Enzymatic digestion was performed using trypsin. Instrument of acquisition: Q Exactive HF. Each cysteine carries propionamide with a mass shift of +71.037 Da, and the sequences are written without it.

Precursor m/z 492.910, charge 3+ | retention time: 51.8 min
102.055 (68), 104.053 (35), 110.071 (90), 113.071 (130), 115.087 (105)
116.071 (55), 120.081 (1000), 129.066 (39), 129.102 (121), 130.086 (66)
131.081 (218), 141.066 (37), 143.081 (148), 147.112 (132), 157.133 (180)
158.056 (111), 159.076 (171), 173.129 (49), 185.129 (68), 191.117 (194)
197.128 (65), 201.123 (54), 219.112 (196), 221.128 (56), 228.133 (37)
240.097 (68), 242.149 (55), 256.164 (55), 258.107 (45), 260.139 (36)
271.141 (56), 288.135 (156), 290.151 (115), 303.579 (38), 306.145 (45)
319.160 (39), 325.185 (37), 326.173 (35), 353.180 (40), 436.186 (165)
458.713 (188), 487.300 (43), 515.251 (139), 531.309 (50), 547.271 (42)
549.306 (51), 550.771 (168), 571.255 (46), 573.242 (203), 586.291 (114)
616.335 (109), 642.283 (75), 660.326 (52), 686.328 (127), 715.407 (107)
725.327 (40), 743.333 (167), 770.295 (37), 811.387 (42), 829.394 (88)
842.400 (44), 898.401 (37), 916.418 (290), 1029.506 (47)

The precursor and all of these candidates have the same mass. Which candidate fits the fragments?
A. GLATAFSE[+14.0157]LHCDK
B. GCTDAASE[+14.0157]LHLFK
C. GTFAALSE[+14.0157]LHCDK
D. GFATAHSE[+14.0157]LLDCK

Option C.

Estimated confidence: probable, 90%
Peak assignments:
| m/z | ion |
|---|---|
| 120.081 | immonium F |
| 916.418 | y7 |
| 131.081 | a2 |
| 573.242 | y4 |
| 219.112 | internal FA |
| 191.117 | internal FA-CO |
| 458.713 | y7²⁺ |
| 157.133 | internal AL-CO |
| 159.076 | b2 |
| 550.771 | y9²⁺ |
| 436.186 | y3 |
| 288.135 | b3-H2O |
| 143.081 | internal AA |
| 515.251 | y8²⁺ |
| 147.112 | y1 |
| 686.328 | y5 |
| 129.102 | y1-H2O |
| 290.151 | internal FAA |
| 586.291 | y10²⁺ |
| 115.087 | internal AA-CO |
| 110.071 | immonium H |
| 829.394 | y6 |
| 185.129 | internal AL |
| 130.086 | y1-NH3 |
| 256.164 | internal AAL |
| 201.123 | internal LS |
| 173.129 | internal LS-CO |
| 1029.506 | y8 |
| 306.145 | b3 |
| 898.401 | y7-H2O |
| 141.066 | b2-H2O |